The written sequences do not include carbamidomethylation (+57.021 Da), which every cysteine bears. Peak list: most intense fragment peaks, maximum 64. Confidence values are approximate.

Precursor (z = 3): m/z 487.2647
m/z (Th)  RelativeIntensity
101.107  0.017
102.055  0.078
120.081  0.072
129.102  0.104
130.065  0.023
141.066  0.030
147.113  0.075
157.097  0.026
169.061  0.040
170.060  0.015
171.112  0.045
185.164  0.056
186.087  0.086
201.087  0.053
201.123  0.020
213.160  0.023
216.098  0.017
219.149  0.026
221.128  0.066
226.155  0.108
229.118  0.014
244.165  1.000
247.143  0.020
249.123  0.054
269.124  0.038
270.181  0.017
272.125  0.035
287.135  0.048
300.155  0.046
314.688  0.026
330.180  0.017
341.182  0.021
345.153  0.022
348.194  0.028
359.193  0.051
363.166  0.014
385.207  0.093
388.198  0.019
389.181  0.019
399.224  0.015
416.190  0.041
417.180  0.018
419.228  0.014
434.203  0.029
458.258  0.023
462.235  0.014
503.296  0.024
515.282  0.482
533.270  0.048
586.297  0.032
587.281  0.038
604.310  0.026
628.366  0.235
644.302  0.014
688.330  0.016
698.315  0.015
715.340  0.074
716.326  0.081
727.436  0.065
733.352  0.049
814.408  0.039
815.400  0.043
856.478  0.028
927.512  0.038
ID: ANTFVAEVIGVDPK
Chance of being right: 99%
Modified residues: none | Molecular formula: C66H106N16O21 | Monoisotopic mass: 1458.7718 Da | Intensity explained: 96% | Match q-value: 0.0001 | Residues whose order the peaks leave open: A1-N2
Annotated peaks: 244.17 = y2, 515.28 = y5, 628.37 = y6, 226.16 = y2-H2O, 129.10 = y1-H2O, 385.21 = int(IGVD), 186.09 = b2, 716.33 = b7-NH3, 102.06 = imm E, 147.11 = y1, 715.34 = b7-H2O, 120.08 = imm F, 221.13 = int(TF-CO), 727.44 = y7, 185.16 = int(VI-CO), 249.12 = int(TF), 201.09 = int(AE), 359.19 = y3, 733.35 = b7, 287.14 = b3, 533.27 = b5, 300.16 = int(VAE), 171.11 = int(VA), 815.40 = b8-NH3, 416.19 = b4-H2O, 169.06 = b2-NH3, 814.41 = b8-H2O, 269.12 = b3-H2O, 927.51 = y9, 587.28 = b6-NH3, 272.13 = int(GVD), 586.30 = b6-H2O, 434.20 = b4, 348.19 = int(TFV), 856.48 = y8, 157.10 = int(GV), 314.69 = y6²⁺, 219.15 = int(FV-CO), 604.31 = b6, 458.26 = y4, 213.16 = int(VI), 345.15 = int(NTF-H2O), 341.18 = y3-H2O, 201.12 = int(EV-CO), 247.14 = int(FV), 417.18 = b4-NH3, 216.10 = int(NT), 101.11 = imm K, 270.18 = int(VIG), 330.18 = int(TFV-H2O), 399.22 = int(VAEV), 229.12 = int(EV), 419.23 = int(TFVA), 363.17 = int(NTF), 462.24 = int(NTFV)

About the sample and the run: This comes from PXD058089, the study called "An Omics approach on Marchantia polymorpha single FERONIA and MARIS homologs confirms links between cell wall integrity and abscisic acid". The sample is from Marchantia polymorpha. Recorded for this sample: run type: fraction series; material: thallus with rhizoids; pooled conditions: Tak-1, Tak-2, Mpfer-1, Mpmri-1; extract: strong cation exchange fractionation; fraction: SCX fraction 5. The proteins had been digested by trypsin. Spectra were acquired by HCD fragmentation; the instrument was Q Exactive Plus.